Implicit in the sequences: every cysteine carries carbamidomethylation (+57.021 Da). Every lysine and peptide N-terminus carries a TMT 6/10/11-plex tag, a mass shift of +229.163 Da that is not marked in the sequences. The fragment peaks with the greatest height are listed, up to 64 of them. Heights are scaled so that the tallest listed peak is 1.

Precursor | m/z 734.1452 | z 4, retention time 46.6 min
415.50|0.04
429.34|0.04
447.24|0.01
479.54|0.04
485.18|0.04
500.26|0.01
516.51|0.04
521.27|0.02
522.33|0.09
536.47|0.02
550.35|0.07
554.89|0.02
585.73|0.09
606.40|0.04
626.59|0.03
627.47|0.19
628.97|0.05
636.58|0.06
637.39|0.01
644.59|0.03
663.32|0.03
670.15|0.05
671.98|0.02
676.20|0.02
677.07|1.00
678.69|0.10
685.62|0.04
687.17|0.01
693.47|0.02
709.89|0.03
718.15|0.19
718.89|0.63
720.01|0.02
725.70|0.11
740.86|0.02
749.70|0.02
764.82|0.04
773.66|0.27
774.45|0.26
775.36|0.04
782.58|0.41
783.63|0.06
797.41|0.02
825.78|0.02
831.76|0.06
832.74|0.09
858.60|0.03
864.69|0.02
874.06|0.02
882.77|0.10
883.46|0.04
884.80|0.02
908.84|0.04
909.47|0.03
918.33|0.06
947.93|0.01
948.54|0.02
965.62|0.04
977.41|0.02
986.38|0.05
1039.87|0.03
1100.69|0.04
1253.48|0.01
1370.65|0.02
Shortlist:
- LNATN(deam)IELATVQPGQNFHMFTK (confidence 0.55)
- LN(deam)ATNIELATVQPGQNFHMFTK (confidence 0.35)
Taxon: Homo sapiens
Neutral mass: 2932.552 Da
Assignments under the best match: y11 3+ at 522.33; b9 2+ at 585.73; b11-H2O 2+ at 677.07; y11-H2O 2+ at 773.66; y11 2+ at 782.58; y13 2+ at 882.77; b7 at 986.38; b11 at 1370.65

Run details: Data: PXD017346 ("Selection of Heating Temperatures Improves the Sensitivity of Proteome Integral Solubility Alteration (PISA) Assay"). The origin of the sample is Homo sapiens. Recorded for this sample: material: cell line lysate. Peptides were generated by digestion with trypsin. Instrument: Orbitrap Fusion (fragmentation by CID). Expect fragment mass errors of up to 0.5 m/z.